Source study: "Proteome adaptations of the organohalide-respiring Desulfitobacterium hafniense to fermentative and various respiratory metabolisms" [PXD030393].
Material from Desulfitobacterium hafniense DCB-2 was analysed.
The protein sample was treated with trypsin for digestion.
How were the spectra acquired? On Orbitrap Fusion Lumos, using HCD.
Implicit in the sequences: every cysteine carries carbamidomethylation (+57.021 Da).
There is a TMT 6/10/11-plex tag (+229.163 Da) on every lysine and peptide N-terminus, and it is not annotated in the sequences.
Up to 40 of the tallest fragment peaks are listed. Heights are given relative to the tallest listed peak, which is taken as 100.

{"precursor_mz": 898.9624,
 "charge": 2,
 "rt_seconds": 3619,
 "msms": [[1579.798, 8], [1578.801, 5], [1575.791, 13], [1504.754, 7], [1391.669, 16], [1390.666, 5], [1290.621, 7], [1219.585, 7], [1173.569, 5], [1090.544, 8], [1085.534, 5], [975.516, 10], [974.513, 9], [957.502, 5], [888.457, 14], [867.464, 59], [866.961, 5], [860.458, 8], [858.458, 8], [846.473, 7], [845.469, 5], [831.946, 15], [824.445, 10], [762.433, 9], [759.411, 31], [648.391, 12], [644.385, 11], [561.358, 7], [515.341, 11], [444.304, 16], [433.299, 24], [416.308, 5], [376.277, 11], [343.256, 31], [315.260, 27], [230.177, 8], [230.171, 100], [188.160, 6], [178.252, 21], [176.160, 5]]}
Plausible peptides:
1. ITAEDEM(ox)NSQGK	very high
Modifications: oxidation on M7; Bonds covered: 11 of 11; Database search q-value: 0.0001; Protein match: Methyl-accepting chemotaxis sensory transducer (Dhaf_4040, B8FT34); Position in protein: 61-72; Organism: Desulfitobacterium hafniense; Measured neutral mass: 1795.910 Da
Fragment ions: 376.277: y1+ | 433.299: y2+ | 561.358: y3+ | 648.391: y4+ | 762.433: y5+ | 343.256: b1+ | 444.304: b2+ | 515.341: b3+ | 644.385: b4+ | 759.411: b5+ | 888.457: b6+ | 845.469: y6-CH4SO+ | 974.513: y7-CH4SO+ | 1390.666: y11-CH4SO+ | 1085.534: b8-CH4SO+ | 315.260: a1+ | 416.308: a2+ | 860.458: a6+ | 866.961: prec-CH4SO++ | 230.171: whole tag | 975.516: y7-CH4SO+ iso1